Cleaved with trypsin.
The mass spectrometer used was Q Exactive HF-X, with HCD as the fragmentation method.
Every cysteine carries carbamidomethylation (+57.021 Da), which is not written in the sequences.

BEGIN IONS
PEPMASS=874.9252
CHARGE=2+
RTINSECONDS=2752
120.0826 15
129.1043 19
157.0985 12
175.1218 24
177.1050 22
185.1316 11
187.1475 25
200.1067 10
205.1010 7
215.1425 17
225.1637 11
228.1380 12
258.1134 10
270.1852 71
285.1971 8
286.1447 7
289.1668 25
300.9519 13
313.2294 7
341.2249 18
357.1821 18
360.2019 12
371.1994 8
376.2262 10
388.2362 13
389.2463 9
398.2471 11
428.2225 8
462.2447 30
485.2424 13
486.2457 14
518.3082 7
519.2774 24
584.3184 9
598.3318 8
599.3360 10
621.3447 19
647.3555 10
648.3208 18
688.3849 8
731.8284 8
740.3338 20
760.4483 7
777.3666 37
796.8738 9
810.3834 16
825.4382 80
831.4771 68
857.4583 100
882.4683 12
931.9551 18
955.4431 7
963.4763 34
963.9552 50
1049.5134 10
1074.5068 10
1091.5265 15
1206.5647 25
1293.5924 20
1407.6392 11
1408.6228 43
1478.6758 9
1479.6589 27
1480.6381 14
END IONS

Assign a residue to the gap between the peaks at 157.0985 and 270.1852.
A gap of 113.0867 fits leucine or isoleucine (L/I), residue mass 113.0841.

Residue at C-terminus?
Arginine, R.

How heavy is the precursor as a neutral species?
That works out to 1747.836 Da: (m/z − 1.00728) × 2.

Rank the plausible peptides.
GVIAN(deam)SDQSVEEMVNR
Chance of being right: 0.99

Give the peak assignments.
129.1043 a2; 157.0985 b2; 175.1218 y1; 270.1852 b3; 289.1668 y2; 313.2294 a4; 341.2249 b4; 388.2362 y3; 519.2774 y4; 648.3208 y5; 731.8284 y13-NH3 2+; 740.3338 y13 2+; 777.3666 y6; 796.8738 y14 2+; 955.4431 b10-NH3; 963.4763 y8; 1074.5068 y9-NH3; 1091.5265 y9; 1206.5647 y10; 1293.5924 y11; 1408.6228 y12; 1479.6589 y13

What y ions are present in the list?
y1, y2, y3, y4, y5, y6, y8, y9, y10, y11, y12, y13 and y14.